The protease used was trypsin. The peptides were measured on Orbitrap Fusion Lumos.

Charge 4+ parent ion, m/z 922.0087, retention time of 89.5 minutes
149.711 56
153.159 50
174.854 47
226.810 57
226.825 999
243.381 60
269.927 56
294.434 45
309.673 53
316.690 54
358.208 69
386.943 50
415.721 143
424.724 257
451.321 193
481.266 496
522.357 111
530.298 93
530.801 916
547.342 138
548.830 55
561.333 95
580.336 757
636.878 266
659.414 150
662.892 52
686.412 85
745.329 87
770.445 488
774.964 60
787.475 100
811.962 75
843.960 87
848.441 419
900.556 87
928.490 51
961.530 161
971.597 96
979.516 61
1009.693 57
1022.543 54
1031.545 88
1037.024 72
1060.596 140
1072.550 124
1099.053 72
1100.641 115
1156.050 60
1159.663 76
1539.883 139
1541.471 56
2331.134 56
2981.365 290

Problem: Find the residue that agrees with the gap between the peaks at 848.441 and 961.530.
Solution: The observed gap, 113.089, agrees with the residue mass of leucine or isoleucine (L/I), 113.084.

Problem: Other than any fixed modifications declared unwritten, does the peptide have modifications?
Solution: Yes. What should be reported: a TMTpro tag on the N-terminus, oxidation on M19 and a TMTpro tag on K30.

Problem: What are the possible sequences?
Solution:
1. (+304.21)-GAQATDIVVLVVAADDGVM(+15.99)PQTIEAIQHAK(+304.21): 99%

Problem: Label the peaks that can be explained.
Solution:
770.45: y11^2+
848.44: b6
451.32: y1
961.53: b7
659.41: y3
1060.60: b8
1539.88: y11
1072.55: y17^2+
1100.64: y7
522.36: y2
787.48: y4
971.60: y6
561.33: b3
900.56: y5
843.96: y12^2+
1159.66: b9
811.96: y12-CH4SO^2+
1037.02: y16^2+
1099.05: y18-H2O^2+
979.52: y15^2+

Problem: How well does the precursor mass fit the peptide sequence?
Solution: The calculated m/z equals 922.0086; accordingly, the error equals +0.1 ppm.

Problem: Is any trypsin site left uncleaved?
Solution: There are none.

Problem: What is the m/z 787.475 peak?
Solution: The peak at m/z 787.475 is the ion y4, which here means the last 4 residues (QHAK), charge 1+.